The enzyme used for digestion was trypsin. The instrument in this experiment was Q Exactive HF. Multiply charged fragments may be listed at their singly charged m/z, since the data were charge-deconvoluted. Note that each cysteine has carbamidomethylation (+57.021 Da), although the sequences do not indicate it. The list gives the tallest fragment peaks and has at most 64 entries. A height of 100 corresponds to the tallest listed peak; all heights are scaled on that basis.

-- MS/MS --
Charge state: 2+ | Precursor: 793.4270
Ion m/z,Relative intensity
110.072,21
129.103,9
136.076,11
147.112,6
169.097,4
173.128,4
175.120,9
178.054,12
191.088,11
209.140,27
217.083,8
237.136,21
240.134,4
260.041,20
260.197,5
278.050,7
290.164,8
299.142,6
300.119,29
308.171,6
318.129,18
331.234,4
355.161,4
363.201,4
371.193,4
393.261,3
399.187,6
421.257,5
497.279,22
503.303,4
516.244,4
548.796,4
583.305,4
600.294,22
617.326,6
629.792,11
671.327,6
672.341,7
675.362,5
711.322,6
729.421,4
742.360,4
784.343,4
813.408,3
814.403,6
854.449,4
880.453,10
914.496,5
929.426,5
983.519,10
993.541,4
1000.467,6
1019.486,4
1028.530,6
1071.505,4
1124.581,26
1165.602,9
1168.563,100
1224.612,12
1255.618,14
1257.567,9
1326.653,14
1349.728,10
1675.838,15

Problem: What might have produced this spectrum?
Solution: HVAIHNHALMMALK (0.99)

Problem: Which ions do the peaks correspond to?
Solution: 147.112 = y1+ +K | 260.197 = y2+ +L | 331.234 = y3+ +A | 914.496 = y8+ | 1028.530 = y9+ +N | 1165.602 = y10+ +H | 583.305 = y10++ | 1349.728 = y12+ +AI | 675.362 = y12++ | 237.136 = b2+ +HV | 308.171 = b3+ +A | 421.257 = b4+ +I | 880.453 = b8+ | 993.541 = b9+ +L | 497.279 = b9++ | 1124.581 = b10+ +M | 1255.618 = b11+ +M | 1326.653 = b12+ +A | 129.103 = y1-H2O+ | 290.164 = b3-H2O+ | 209.140 = a2+ | 393.261 = a4+ | 110.072 = Imm-H

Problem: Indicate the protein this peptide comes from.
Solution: Large ribosomal subunit protein bL25 (rplY, A0ABY3Z4S0), residues 41 to 54.

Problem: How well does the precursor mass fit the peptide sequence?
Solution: Calculation gives m/z 793.4263, hence an error of +0.8 ppm.